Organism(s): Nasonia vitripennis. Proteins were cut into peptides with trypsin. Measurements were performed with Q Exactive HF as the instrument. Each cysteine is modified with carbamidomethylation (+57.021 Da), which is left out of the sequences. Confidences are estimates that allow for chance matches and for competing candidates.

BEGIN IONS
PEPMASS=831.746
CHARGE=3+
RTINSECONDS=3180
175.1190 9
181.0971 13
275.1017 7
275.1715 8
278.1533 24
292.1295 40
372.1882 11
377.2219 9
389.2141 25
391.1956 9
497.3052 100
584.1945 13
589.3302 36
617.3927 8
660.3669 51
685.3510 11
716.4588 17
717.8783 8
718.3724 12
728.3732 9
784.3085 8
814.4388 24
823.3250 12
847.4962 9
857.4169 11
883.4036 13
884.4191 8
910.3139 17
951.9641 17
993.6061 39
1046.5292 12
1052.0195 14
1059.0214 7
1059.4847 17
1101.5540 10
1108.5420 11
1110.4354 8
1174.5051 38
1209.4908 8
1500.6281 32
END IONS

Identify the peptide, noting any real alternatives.
YQVSIHESDDPNDPRHLLVMK
Estimated confidence: 99%

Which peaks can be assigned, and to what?
  275.1017 b2-NH3
  278.1533 y2
  292.1295 b2
  377.2219 y3
  391.1956 b3
  497.3052 y8++
  617.3927 int(PRHLL)
  660.3669 y11++
  716.4588 int(PRHLLV)
  717.8783 y12++
  728.3732 b6
  857.4169 b7
  951.9641 y16++
  993.6061 y8
  1052.0195 y18++
  1059.4847 b9
  1101.5540 y19++
  1108.5420 b19++
  1174.5051 b10
  1500.6281 b13

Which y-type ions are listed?
y2, y3, y8, y11, y12, y16, y18 and y19.

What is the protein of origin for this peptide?
Sodium/potassium-transporting ATPase subunit alpha (A0A7M7IQN1), residues 509 to 529 (other genes whose proteins hold it: 11).

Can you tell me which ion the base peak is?
The peak at m/z 497.3052 is assigned to y8++, which represents the last 8 residues (PRHLLVMK), charge 2+.